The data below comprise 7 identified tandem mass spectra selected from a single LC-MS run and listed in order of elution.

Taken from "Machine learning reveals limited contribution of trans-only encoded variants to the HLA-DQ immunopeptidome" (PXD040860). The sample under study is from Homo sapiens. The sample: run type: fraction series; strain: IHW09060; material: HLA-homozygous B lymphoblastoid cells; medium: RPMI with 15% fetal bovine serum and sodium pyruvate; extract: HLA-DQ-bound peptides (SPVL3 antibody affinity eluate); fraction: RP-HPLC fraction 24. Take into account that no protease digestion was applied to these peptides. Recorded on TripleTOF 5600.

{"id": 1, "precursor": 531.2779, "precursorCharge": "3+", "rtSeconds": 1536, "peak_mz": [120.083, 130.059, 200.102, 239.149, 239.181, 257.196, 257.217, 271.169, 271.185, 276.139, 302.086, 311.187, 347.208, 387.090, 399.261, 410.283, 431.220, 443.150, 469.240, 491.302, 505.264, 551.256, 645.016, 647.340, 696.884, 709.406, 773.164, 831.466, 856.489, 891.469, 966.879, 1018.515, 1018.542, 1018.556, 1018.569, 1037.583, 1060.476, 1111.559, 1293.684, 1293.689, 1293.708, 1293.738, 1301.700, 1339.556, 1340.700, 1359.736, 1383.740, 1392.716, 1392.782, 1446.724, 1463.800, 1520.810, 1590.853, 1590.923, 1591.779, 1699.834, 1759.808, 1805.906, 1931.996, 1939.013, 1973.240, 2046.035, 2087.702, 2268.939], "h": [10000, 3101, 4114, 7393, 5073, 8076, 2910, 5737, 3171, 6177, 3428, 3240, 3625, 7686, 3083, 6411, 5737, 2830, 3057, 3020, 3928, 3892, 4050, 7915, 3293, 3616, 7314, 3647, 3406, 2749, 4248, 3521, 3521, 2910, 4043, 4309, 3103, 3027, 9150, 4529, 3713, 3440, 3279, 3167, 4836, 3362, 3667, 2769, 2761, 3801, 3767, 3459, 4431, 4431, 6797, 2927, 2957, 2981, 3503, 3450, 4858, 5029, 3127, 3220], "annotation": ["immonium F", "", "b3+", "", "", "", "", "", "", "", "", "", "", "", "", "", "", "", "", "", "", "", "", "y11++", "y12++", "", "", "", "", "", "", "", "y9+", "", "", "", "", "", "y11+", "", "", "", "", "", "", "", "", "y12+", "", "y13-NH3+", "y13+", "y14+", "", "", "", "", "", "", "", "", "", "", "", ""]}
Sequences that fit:
  AGAVFQSFAKFSKFG (prob. 90%)

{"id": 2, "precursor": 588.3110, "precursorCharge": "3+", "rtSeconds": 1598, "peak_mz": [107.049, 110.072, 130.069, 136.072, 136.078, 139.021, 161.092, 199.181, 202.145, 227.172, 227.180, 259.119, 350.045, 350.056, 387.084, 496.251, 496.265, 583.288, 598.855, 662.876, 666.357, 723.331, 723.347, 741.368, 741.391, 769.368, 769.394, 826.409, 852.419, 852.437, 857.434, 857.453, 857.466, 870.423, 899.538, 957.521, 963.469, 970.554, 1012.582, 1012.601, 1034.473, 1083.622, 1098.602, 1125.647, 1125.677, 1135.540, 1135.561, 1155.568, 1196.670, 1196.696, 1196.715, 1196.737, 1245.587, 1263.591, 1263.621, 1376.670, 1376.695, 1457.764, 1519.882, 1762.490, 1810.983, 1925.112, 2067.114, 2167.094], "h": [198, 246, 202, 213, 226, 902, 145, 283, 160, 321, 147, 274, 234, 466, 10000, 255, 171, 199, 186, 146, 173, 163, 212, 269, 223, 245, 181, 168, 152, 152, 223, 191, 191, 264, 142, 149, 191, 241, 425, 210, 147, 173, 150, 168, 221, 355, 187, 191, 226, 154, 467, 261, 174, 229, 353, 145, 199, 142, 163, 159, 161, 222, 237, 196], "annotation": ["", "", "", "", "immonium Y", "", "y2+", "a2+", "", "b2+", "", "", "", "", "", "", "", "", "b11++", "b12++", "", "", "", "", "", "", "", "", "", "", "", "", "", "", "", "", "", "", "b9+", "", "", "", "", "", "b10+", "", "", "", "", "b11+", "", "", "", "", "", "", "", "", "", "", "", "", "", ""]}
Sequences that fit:
  LLIQTATRDLAQYDAA (prob. 90%)

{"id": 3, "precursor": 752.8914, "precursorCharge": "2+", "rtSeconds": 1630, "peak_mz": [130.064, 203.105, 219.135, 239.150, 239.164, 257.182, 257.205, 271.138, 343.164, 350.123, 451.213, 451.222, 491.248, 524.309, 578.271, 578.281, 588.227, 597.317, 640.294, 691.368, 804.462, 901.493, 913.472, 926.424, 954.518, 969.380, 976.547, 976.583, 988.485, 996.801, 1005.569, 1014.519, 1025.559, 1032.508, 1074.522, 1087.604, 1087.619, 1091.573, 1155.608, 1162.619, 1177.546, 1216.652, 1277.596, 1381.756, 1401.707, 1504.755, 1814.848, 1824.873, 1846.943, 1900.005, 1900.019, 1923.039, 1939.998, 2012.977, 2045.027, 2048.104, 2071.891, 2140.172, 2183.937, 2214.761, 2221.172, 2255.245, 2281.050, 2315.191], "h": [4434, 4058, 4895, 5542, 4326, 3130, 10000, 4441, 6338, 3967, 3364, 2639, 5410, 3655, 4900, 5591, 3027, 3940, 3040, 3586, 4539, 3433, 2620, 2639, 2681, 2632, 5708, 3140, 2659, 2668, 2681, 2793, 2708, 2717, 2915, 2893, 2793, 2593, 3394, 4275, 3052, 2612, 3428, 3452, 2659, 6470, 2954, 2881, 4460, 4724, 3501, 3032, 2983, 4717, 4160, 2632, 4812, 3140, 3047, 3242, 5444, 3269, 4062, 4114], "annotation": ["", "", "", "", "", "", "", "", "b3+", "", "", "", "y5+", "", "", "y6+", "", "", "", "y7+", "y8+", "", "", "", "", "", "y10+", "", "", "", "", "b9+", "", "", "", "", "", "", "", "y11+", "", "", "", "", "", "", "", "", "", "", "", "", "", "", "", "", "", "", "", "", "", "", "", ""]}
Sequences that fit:
  LDNWTALISASKEG (prob. 90%)

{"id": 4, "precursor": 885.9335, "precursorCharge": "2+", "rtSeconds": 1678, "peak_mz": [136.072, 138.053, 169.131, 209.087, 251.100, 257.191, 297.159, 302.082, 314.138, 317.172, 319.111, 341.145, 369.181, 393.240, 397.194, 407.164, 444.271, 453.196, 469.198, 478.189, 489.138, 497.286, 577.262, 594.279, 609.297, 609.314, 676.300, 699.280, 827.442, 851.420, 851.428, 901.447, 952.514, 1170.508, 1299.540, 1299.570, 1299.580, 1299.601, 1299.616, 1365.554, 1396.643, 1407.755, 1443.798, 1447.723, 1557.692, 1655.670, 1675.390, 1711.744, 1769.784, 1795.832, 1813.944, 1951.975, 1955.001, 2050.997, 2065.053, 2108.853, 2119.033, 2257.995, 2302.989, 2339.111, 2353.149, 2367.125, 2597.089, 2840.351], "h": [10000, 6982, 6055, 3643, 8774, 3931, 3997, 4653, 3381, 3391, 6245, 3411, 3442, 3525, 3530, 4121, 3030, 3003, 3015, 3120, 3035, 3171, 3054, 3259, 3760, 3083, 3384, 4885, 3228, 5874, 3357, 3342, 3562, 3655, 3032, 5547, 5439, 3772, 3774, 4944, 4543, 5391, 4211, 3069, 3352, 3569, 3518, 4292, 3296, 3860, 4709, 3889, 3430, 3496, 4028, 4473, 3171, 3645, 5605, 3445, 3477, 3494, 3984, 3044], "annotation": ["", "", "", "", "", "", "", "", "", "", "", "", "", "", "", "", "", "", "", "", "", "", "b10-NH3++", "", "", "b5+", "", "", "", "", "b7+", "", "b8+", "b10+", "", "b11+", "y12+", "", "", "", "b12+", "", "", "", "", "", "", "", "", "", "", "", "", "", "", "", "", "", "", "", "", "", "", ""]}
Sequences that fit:
  FPNIHLETCDEPVASV (prob. 90%)

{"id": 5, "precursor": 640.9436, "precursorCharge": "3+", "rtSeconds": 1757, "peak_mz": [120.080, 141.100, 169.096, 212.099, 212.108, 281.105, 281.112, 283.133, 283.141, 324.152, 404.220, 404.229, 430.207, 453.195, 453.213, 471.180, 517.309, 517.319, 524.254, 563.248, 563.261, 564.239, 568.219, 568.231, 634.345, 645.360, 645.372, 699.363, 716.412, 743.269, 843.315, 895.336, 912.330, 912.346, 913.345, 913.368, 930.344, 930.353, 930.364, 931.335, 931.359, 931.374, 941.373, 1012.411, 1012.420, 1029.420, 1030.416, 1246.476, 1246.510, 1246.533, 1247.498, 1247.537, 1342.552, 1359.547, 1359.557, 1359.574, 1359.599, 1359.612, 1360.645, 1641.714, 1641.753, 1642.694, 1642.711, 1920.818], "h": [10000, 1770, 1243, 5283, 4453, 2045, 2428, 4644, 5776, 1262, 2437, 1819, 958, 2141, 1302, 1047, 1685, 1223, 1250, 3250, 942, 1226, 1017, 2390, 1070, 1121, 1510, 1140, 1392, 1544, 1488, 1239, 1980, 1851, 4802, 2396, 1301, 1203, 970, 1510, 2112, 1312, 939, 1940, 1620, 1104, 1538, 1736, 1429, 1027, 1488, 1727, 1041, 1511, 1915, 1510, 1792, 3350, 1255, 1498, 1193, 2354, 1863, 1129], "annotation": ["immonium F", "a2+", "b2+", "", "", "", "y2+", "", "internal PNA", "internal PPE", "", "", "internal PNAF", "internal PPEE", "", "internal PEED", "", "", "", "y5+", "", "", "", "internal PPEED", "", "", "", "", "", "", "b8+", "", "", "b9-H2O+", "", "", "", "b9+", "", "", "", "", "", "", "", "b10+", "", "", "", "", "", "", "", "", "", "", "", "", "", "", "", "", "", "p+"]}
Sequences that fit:
  APPEEDCTSVTDLPNAFD (prob. 90%)

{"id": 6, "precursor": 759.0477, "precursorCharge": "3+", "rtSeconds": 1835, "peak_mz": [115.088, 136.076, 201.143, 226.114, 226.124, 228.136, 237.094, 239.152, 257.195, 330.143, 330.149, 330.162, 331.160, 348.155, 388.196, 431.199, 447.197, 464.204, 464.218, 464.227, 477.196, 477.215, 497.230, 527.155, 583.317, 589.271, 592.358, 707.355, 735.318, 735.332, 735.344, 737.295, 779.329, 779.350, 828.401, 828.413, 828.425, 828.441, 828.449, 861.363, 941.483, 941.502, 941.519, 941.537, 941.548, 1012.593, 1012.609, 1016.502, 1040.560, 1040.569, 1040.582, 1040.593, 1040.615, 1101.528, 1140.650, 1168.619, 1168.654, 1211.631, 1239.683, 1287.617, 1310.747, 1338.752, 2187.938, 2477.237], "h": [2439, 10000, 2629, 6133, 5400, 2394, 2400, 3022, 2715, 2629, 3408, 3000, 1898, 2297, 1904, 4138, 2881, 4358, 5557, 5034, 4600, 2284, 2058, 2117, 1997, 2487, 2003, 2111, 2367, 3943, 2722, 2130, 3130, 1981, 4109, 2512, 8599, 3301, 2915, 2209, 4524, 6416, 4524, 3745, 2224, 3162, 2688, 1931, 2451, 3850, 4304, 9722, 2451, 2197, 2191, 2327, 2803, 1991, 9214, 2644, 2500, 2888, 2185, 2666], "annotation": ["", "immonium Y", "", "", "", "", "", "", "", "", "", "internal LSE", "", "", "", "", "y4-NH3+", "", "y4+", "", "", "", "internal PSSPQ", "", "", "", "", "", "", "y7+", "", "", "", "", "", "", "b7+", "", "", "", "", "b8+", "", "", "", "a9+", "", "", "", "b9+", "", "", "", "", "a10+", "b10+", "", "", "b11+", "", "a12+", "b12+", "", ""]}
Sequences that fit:
  NVERLSELVQAVSDPSSPQYG (prob. 90%)

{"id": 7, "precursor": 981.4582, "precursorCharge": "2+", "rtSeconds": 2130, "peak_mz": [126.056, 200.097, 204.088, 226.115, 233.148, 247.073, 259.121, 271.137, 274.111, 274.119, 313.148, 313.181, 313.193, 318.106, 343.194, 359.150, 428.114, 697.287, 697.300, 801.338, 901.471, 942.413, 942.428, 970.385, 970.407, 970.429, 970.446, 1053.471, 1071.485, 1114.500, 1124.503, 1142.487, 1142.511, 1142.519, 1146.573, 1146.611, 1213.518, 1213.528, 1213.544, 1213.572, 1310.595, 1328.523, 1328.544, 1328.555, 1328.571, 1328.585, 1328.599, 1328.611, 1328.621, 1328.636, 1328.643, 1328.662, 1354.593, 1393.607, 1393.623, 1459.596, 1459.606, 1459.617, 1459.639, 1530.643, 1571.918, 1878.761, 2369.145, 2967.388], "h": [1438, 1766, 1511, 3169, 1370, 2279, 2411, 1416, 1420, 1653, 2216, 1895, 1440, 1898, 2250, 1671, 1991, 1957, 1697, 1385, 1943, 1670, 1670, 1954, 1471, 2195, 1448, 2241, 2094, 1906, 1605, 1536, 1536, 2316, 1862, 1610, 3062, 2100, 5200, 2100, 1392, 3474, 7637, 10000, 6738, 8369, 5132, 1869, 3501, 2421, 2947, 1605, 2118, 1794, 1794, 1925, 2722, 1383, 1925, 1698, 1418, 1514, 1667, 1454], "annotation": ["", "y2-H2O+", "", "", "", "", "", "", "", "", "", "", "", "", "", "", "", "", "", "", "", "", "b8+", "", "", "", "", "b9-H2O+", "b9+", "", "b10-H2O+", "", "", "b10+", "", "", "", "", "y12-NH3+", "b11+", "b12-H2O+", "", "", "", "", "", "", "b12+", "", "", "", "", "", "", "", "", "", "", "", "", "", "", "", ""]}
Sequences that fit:
  PFNCNRLPEAADLEACAQ (prob. 90%)